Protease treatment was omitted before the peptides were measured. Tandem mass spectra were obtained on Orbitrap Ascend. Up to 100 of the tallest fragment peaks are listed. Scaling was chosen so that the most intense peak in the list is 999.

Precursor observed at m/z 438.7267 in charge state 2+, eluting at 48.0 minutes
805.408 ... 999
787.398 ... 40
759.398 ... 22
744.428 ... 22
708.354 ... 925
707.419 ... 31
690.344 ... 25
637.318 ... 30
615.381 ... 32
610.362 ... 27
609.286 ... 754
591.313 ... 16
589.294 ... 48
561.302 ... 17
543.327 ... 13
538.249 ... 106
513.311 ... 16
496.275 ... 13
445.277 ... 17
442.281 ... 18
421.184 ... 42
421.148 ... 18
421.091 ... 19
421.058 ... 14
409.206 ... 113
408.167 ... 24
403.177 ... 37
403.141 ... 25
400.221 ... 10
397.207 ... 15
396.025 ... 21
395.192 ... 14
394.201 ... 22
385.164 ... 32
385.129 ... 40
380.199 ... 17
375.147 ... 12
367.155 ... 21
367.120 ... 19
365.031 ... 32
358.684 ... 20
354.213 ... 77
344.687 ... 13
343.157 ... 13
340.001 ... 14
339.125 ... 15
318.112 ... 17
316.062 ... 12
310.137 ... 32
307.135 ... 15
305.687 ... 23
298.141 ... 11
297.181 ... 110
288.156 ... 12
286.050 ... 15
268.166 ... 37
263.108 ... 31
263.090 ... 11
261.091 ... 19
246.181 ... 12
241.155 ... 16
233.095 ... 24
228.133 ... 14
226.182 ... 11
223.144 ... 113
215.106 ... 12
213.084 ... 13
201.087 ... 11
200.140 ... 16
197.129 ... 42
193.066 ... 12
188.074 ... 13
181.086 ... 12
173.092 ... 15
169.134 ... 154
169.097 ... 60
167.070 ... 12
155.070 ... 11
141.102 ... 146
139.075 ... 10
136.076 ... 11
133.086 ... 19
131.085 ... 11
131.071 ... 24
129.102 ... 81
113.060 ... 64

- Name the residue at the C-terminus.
  A (alanine).

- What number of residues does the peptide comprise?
  It contains 9 residues.

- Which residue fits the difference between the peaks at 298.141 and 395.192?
  The two peaks differ by 97.051; this matches proline (P), residue mass 97.053.

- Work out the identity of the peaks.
  169.097 = y2-H2O, 173.092 = a2, 201.087 = b2, 288.156 = y3, 298.141 = b3, 395.192 = b4, 561.302 = y6-H2O, 589.294 = b6, 690.344 = b7, 759.398 = a8, 787.398 = b8, 805.408 = y8

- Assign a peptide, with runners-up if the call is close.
  AEPPPPTPA
Estimated probability: 0.90
Not ruled out: APEVINYA (prob. 0.05)

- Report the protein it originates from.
  Transcriptional repressor scratch 2 (SCRT2, Q9NQ03), residues 295 to 303.

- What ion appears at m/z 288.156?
  Ion y3 is the peak at m/z 288.156: the last 3 residues (TPA), charge 1+.